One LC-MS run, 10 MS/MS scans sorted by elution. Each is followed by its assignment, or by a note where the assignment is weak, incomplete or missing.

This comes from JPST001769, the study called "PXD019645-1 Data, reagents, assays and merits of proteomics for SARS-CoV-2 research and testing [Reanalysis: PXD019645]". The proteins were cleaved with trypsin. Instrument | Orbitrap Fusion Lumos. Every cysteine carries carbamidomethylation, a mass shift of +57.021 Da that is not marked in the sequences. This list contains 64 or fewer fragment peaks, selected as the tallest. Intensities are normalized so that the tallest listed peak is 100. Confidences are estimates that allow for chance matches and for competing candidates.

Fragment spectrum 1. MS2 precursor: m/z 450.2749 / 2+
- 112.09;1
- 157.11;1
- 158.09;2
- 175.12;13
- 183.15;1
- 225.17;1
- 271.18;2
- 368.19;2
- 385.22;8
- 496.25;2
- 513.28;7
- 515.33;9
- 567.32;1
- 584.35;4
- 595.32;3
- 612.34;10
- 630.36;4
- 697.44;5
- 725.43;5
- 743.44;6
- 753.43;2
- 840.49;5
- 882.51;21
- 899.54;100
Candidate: RLDQVIR, probability 0.99
Modifications: none
Residues the ladder does not order: none
What each peak is: 899.54 [precursor+] | 175.12 [y1+] | 612.34 [b5+] | 515.33 [y4+] | 385.22 [b3+] | 513.28 [b4+] | 743.44 [y6+] | 725.43 [b6+] | 697.44 [a6+] | 630.36 [y5+] | 584.35 [a5+] | 595.32 [b5-NH3+] | 158.09 [y1-NH3+] | 271.18 [y2-NH3+] | 368.19 [b3-NH3+] | 496.25 [b4-NH3+] | 157.11 [y1-H2O+] | 112.09 [R-NH3 immonium]

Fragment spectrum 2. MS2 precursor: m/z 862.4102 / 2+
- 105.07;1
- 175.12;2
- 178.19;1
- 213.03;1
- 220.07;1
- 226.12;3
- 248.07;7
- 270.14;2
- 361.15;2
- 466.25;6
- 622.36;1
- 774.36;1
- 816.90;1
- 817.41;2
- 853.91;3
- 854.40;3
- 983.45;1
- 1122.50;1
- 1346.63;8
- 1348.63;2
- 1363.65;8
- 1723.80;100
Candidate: SCLPQLNCERPHGR, probability 0.90
Modifications: only the fixed ones
Residues the ladder does not order: S1-C2, P4-E9, P11-G13
What each peak is: 1723.80 [precursor+] | 1346.63 [y11-NH3+] | 1363.65 [y11+] | 248.07 [b2+] | 466.25 [y4+] | 853.91 [precursor-NH3++] | 361.15 [b3+] | 175.12 [y1+] | 622.36 [y5+] | 220.07 [a2+]

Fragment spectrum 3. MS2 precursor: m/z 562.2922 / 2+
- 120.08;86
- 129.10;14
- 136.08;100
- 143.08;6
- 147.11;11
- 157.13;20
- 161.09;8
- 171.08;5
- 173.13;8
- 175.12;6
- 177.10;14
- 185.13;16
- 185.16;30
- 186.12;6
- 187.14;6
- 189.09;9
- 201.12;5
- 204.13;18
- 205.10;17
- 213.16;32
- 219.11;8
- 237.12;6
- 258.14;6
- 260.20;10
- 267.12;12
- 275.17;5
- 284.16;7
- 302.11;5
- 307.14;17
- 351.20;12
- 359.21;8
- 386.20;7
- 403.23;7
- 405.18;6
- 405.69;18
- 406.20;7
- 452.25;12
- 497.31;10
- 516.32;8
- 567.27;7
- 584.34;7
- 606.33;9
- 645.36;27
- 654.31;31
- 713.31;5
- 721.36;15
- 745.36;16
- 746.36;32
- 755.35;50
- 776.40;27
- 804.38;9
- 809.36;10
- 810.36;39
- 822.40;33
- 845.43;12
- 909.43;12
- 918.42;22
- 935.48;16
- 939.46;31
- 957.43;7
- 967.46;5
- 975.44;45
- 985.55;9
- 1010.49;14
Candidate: LAYMELQQK, probability 0.99
Modifications: none
Residues the ladder does not order: none
What each peak is: 136.08 [Y immonium] | 939.46 [y7+] | 645.36 [y5+] | 776.40 [y6+] | 157.13 [a2+] | 185.13 [b2+] | 721.36 [b6+] | 1010.49 [y8+] | 129.10 [y1-H2O+] | 147.11 [y1+] | 516.32 [y4+] | 386.20 [y3-NH3+] | 403.23 [y3+] | 258.14 [y2-NH3+] | 275.17 [y2+]

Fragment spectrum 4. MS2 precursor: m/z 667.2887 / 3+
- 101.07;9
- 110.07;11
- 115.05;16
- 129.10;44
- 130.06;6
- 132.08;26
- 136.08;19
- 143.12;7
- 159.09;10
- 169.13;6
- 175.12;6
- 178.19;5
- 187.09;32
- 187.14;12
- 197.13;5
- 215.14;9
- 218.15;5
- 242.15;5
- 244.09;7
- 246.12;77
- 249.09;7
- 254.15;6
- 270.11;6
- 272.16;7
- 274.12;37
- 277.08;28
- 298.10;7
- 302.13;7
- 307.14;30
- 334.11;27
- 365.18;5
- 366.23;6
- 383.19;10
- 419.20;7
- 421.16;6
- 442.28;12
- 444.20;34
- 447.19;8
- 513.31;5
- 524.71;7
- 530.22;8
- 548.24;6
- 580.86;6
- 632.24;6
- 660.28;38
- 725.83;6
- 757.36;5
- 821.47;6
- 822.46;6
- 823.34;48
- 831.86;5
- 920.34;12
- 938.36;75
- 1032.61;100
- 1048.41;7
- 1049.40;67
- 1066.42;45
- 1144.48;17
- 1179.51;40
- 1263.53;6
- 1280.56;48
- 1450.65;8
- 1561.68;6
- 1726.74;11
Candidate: SWM[Oxidation]EGLTLQDYSEHCK, probability 0.99
Modifications: oxidation on M3
Residues the ladder does not order: S1-W2, G5-L6, S12-E13, C15-K16
What each peak is: 246.12 [a2+] | 938.36 [y7+] | 1049.40 [y8-NH3+] | 823.34 [y6+] | 1280.56 [y10+] | 1066.42 [y8+] | 129.10 [y1-H2O+] | 1179.51 [y9+] | 660.28 [y5+] | 274.12 [b2+] | 444.20 [y3+] | 307.14 [y2+] | 277.08 [int. M[Oxidation]E] | 334.11 [int. M[Oxidation]EG] | 136.08 [Y immonium] | 187.14 [int. LT-CO] | 1726.74 [y14+] | 110.07 [H immonium] | 159.09 [W immonium] | 101.07 [Q immonium] | 215.14 [int. LT] | 447.19 [int. M[Oxidation]EGL] | 1450.65 [y12+] | 298.10 [int. HC] | 244.09 [int. QD] | 524.71 [y8-H2O++] | 272.16 [int. GLT] | 1048.41 [y8-H2O+] | 249.09 [int. M[Oxidation]E-CO] | 254.15 [int. GLT-H2O] | 725.83 [y12++] | 1561.68 [y13-H2O+] | 1263.53 [y10-NH3+] | 421.16 [b3+] | 242.15 [int. LQ] | 197.13 [int. LT-H2O]

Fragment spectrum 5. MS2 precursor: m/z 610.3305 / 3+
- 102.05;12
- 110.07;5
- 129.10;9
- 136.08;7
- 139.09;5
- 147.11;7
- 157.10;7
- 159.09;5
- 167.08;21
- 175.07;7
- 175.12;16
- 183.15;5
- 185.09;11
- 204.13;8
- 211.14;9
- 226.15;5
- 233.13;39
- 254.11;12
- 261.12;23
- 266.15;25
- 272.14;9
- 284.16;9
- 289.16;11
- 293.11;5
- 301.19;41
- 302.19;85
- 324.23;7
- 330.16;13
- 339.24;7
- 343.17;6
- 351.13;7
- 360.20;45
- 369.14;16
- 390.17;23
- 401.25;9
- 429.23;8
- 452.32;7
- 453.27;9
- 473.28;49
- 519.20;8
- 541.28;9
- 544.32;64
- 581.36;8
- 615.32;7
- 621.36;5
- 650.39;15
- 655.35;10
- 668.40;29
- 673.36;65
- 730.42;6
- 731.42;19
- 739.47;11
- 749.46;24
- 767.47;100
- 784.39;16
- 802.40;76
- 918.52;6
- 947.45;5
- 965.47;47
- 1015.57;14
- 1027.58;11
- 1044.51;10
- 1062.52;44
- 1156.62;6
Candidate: KPLLESVPYEEALANR, probability 0.99
Modifications: none
Residues the ladder does not order: K1-P2
What each peak is: 767.47 [b7+] | 802.40 [y7+] | 673.36 [y6+] | 544.32 [y5+] | 473.28 [y4+] | 965.47 [y8+] | 360.20 [y3+] | 1062.52 [y9+] | 233.13 [int. PY-CO] | 668.40 [b6+] | 266.15 [int. SVP-H2O] | 749.46 [b7-H2O+] | 261.12 [int. PY] | 390.17 [int. PYE] | 175.12 [y1+] | 784.39 [y7-H2O+] | 650.39 [b6-H2O+] | 330.16 [int. LES] | 102.05 [E immonium] | 739.47 [a7+] | 1027.58 [b9+] | 289.16 [y2+] | 1044.51 [y9-H2O+] | 655.35 [y6-H2O+] | 453.27 [int. PLLE] | 211.14 [int. PL] | 284.16 [int. SVP] | 272.14 [y2-NH3+] | 519.20 [int. PYEE] | 429.23 [int. LESV] | 581.36 [b5+] | 136.08 [Y immonium] | 324.23 [int. PLL] | 452.32 [b4+] | 339.24 [b3+] | 1156.62 [b10+] | 343.17 [y3-NH3+] | 183.15 [int. PL-CO] | 226.15 [b2+] | 293.11 [int. YE] | 947.45 [y8-H2O+]

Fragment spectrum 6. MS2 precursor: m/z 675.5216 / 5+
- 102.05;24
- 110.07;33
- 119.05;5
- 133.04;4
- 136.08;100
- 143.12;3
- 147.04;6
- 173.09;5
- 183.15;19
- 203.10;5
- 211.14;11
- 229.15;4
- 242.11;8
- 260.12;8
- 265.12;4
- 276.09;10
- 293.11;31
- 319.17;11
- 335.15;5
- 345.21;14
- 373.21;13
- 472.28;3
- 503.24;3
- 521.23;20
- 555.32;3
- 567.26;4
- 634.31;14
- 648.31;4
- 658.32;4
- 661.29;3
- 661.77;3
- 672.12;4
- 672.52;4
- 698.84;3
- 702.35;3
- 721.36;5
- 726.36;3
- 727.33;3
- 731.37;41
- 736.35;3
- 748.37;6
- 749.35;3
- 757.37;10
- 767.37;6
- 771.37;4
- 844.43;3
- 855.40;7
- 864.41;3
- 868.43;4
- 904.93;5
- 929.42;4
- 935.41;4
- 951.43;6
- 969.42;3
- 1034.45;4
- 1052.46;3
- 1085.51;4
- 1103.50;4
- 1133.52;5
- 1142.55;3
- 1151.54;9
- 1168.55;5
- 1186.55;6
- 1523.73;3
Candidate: EACAHLRDPECLLVATDRDPWHPLSDGSR, probability 0.90
Modifications: only the fixed ones
Residues the ladder does not order: E1-L13, A15-W21, S25-D26, G27-R29
What each peak is: 731.37 [y7+] | 110.07 [H immonium] | 102.05 [a1+] | 521.23 [y5+] | 634.31 [y6+] | 319.17 [y3+] | 855.40 [y15++] | 904.93 [y16++] | 173.09 [a2+] | 935.41 [b8-H2O+] | 133.04 [C(cam) immonium] | 1103.50 [b19-NH3++] | 868.43 [y8+] | 672.12 [precursor-NH3^5] | 661.77 [b11-NH3++]

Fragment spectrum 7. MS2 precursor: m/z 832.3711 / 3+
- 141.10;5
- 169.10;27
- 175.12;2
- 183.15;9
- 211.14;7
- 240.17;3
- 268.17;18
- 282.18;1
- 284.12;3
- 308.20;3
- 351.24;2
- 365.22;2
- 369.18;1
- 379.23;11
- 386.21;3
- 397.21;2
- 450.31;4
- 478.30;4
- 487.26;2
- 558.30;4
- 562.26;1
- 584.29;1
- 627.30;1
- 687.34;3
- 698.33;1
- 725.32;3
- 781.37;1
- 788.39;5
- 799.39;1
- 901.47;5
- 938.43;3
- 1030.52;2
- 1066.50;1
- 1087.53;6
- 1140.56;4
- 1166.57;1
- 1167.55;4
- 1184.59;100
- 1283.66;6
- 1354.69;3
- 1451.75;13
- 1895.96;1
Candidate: LDM[Oxidation]VPHLETDMMQGGVYGSGGER, probability 0.50; or LDMVPHLETDMM[Oxidation]QGGVYGSGGER, probability 0.25; or LDMVPHLETDM[Oxidation]MQGGVYGSGGER, probability 0.15
These differ only in where the modification sits.
What each peak is (top candidate): 938.43 [y10+] | 725.32 [y7+] | 175.12 [y1+] | 562.26 [y6+] | 1066.50 [y11+]

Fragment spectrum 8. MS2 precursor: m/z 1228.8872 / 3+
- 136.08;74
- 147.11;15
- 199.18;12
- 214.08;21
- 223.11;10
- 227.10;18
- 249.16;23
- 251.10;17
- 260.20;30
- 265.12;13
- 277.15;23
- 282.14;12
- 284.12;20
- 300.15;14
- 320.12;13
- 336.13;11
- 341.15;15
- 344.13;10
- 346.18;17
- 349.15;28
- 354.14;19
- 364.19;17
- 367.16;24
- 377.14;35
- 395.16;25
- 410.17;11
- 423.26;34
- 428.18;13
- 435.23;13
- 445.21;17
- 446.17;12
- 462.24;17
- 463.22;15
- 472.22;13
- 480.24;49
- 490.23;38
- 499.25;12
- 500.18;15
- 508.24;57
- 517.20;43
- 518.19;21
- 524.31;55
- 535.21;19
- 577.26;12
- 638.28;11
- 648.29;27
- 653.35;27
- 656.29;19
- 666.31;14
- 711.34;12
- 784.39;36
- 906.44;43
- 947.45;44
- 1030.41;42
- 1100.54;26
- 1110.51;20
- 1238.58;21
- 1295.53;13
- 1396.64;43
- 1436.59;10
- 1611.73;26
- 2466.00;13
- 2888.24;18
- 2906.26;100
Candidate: GSSYLISAPEGGSVECVDQHSQGTGAYYMETYLK, probability 0.90
Modifications: only the fixed ones
Residues the ladder does not order: G1-Y4, I6-A8, P9-H20, S21-Q22, G23-T24, G25-A26
What each peak is: 2906.26 [y26+] | 136.08 [Y immonium] | 508.24 [b5+] | 524.31 [y4+] | 480.24 [a5+] | 947.45 [y7+] | 1396.64 [y12+] | 490.23 [b5-H2O+] | 784.39 [y6+] | 377.14 [b4-H2O+] | 423.26 [y3+] | 260.20 [y2+] | 653.35 [y5+] | 1611.73 [y14+] | 395.16 [b4+] | 367.16 [a4+] | 249.16 [int. YL-CO] | 277.15 [int. YL] | 1238.58 [y10+] | 214.08 [b3-H2O+] | 1110.51 [y8+] | 284.12 [int. PEG] | 2888.24 [y26-H2O+] | 227.10 [int. PE] | 251.10 [int. SY] | 364.19 [int. SYL] | 346.18 [int. SYL-H2O] | 147.11 [y1+] | 341.15 [int. PEGG] | 265.12 [int. TY] | 428.18 [int. PEGGS] | 223.11 [int. SY-CO]

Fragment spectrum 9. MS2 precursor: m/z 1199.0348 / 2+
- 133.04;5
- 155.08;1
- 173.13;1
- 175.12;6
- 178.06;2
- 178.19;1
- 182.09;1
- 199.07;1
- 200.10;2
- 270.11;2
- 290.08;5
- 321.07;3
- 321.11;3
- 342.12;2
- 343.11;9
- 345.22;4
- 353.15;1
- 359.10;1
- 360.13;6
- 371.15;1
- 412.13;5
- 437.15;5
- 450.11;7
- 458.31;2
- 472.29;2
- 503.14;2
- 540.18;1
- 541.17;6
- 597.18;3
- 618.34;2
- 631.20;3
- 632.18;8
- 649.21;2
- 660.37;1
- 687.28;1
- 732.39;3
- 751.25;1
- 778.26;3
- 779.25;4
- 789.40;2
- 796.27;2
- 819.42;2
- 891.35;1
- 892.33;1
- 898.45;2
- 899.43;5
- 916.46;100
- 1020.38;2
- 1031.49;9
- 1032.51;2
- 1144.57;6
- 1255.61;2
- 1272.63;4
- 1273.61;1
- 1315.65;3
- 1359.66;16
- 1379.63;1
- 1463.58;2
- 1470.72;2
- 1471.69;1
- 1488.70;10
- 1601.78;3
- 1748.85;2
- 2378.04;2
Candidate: QACCEFLESQLDPSNCLGIR, probability 0.99
Modifications: only the fixed ones
Residues the ladder does not order: Q1-A2, C4-E5, G18-I19
What each peak is: 916.46 [y8+] | 1359.66 [y12+] | 1488.70 [y13+] | 343.11 [b3-NH3+] | 1031.49 [y9+] | 632.18 [b5-NH3+] | 450.11 [int. CCE] | 1144.57 [y10+] | 175.12 [y1+] | 360.13 [b3+] | 133.04 [C(cam) immonium] | 290.08 [int. CE] | 437.15 [int. CEF] | 899.43 [y8-NH3+] | 779.25 [b6-NH3+] | 345.22 [y3+] | 1272.63 [y11+] | 1601.78 [y14+] | 778.26 [b6-H2O+] | 597.18 [int. CCEF] | 732.39 [y6+] | 631.20 [b5-H2O+] | 819.42 [y7+] | 503.14 [b4-NH3+] | 898.45 [y8-H2O+] | 618.34 [y5+] | 1748.85 [y15+] | 200.10 [b2+] | 796.27 [b6+] | 458.31 [y4+] | 1463.58 [b12-H2O+] | 342.12 [b3-H2O+] | 649.21 [b5+] | 1255.61 [y11-NH3+] | 1020.38 [b8-H2O+] | 1471.69 [y13-NH3+] | 182.09 [b2-H2O+] | 892.33 [b7-NH3+] | 891.35 [b7-H2O+]

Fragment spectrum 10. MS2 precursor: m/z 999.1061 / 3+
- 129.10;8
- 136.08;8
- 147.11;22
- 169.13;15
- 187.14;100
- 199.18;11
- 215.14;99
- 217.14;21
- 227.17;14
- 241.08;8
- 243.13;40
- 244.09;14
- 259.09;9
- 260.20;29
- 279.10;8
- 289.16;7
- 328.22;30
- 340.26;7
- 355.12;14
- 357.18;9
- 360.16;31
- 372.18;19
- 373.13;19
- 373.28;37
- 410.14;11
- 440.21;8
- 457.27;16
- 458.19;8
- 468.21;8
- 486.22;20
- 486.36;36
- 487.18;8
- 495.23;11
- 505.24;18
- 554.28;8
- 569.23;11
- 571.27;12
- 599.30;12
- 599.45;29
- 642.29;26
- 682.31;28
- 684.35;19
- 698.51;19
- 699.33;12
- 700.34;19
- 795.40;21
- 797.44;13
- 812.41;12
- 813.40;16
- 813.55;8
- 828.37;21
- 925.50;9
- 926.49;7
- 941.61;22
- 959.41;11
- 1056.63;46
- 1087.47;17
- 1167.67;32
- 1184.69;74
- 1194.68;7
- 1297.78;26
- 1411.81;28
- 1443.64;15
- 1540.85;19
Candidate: IMDYIQEDVDAMQNELQMWHSENR, probability 0.90
Modifications: none
Residues the ladder does not order: I1-D3, Y4-Q13, N14-L16, S21-E22, N23-R24
What each peak is: 360.16 [b3+] | 642.29 [y5+] | 828.37 [y6+] | 217.14 [a2+] | 505.24 [y4+] | 1087.47 [y8+] | 1443.64 [y11+] | 959.41 [y7+] | 136.08 [Y immonium] | 289.16 [y2+]